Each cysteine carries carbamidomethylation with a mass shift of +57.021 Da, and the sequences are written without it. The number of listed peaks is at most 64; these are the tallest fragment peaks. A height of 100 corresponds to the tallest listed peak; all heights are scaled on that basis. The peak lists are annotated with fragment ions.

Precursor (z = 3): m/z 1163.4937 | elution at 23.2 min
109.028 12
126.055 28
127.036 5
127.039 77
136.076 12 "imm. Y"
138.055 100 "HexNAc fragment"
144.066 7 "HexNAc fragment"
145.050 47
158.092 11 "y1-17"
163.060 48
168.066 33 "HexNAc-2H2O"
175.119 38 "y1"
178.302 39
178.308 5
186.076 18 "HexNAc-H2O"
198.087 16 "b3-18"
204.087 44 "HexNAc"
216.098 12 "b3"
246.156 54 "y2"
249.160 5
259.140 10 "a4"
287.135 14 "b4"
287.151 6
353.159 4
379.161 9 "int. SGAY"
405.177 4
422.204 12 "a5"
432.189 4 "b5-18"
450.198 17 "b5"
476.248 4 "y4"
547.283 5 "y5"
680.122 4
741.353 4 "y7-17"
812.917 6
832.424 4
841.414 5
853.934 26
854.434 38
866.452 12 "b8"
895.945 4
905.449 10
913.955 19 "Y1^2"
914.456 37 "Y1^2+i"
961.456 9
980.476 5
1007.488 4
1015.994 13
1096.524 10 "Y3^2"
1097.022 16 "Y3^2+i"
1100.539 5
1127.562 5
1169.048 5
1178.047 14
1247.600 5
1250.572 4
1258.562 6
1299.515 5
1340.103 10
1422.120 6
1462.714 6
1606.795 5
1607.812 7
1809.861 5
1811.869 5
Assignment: ASGAYIFRPN(+1864.63)ATEAR 0.90
Modifications: an N-glycan of composition HexNAc2Hex9 on N10; Formula: C141H226N24O77; Precursor mass error: +2.5 ppm; Protein's organism: Scylla paramamosain; Precursor neutral mass: 3487.459 Da

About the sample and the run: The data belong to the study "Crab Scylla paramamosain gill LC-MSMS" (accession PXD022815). The sample derives from Scylla paramamosain. The digest was prepared with trypsin. Which instrument and fragmentation? Orbitrap Fusion Lumos and HCD.